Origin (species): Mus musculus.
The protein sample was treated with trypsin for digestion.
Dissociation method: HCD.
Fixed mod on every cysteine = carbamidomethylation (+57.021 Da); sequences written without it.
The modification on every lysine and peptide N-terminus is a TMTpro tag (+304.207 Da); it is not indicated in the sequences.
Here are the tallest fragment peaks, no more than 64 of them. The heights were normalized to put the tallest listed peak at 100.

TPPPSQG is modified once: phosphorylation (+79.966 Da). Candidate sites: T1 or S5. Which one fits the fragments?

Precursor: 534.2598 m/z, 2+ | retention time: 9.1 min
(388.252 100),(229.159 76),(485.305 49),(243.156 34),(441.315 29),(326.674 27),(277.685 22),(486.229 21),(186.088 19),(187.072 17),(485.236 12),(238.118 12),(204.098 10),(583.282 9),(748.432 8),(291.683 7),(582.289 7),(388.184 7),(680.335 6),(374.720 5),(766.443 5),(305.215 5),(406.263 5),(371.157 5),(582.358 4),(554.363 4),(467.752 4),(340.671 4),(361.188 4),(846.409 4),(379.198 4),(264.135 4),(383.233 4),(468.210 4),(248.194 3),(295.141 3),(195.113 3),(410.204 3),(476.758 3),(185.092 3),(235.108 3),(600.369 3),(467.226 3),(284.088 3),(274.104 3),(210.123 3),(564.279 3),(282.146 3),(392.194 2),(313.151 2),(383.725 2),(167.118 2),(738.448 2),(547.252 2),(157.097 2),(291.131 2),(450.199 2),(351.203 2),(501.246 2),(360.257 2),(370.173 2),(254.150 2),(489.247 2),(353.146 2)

Site = T1; peptide = T(ph)PPPSQG. Ion(s) y5 at 485.236, b1 at 486.229 and b2 at 583.282: match for T1, no match for S5.

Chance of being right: 0.99
Labelled peaks: 186.088 y2-H2O; 187.072 y2-NH3; 204.098 y2; 264.135 internal PPS-H2O; 274.104 y3-NH3; 282.146 internal PPS; 291.131 y3; 295.141 internal PSQ-H2O; 305.215 intact tag; 313.151 internal PSQ; 370.173 y4-H2O; 371.157 y4-NH3; 379.198 internal PPPS; 388.184 y4; 410.204 internal PPSQ; 467.226 y5-H2O; 468.210 y5-NH3; 485.236 y5; 485.305 b2-H3PO4; 486.229 b1; 564.279 y6-H2O; 582.289 y6; 582.358 b3-H3PO4; 583.282 b2; 680.335 b3; 766.443 b5-H3PO4; 846.409 b5-H2O